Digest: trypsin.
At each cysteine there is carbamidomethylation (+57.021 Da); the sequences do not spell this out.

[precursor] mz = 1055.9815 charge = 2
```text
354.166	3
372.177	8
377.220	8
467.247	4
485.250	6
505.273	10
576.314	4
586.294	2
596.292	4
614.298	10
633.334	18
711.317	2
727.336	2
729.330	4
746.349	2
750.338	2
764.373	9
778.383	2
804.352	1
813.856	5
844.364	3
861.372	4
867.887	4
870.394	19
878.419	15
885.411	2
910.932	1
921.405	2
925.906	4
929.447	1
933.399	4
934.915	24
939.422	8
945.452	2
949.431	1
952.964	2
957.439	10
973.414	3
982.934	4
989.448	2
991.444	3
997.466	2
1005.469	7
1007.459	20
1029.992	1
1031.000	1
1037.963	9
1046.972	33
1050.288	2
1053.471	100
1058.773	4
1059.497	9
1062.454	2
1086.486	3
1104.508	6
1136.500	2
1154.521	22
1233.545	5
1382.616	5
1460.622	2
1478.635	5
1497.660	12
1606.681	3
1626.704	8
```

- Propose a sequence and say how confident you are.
  EIELEDK[Succinyl]FENMGAQMVK (confidence 0.90)

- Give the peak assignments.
  354.17 [b3-H2O]; 372.18 [b3]; 377.22 [y3]; 467.25 [b4-H2O]; 485.25 [b4]; 505.27 [y4]; 576.31 [y5]; 596.29 [b5-H2O]; 614.30 [b5]; 633.33 [y6]; 711.32 [b6-H2O]; 729.33 [b6]; 764.37 [y7]; 813.86 [y13^2]; 867.89 [b14^2]; 870.39 [y14^2]; 878.42 [y8]; 925.91 [y15-H2O^2]; 933.40 [b15^2]; 934.92 [y15^2]; 939.42 [b7-H2O]; 957.44 [b7]; 982.93 [b16^2]; 989.45 [y9-H2O]; 991.44 [y16^2]; 1007.46 [y9]; 1046.97 [prec-H2O^2]; 1086.49 [b8-H2O]; 1104.51 [b8]; 1136.50 [y10-H2O]; 1154.52 [y10]; 1233.55 [b9]; 1382.62 [y11]; 1460.62 [b11-H2O]; 1478.64 [b11]; 1497.66 [y12]; 1606.68 [b13]; 1626.70 [y13]